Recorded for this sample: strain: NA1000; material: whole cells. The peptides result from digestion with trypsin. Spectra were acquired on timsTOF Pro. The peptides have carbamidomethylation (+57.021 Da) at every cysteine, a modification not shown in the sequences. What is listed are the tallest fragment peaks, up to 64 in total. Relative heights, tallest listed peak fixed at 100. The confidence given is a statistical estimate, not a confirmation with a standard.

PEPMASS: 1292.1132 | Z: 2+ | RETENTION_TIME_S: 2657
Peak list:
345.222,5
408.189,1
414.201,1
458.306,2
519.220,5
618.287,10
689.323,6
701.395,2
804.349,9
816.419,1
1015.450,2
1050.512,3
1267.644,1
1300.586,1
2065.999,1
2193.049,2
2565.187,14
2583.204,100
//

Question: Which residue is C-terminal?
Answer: That is arginine (R).

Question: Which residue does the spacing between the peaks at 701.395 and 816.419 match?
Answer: The observed gap, 115.024, agrees with the residue mass of aspartate (D), 115.027.

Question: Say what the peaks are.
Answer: y(3) +GLR 345.22, y(4) +I 458.31, y(6) +NE 701.40, y(7) +D 816.42, y(9) +SF 1050.51, y(20) 2193.05, b(4) 519.22, b(5) +V 618.29, b(6) +A 689.32, b(7) +D 804.35, b(9) +PN 1015.45, precursor 2583.20

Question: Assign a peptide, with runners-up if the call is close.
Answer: DQFQVADPNGQVFSSFDNEIGLR
Chance of being right: 0.99

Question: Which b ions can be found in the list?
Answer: b4, b5, b6, b7 and b9.

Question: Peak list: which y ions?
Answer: y3, y4, y6, y7, y9 and y20.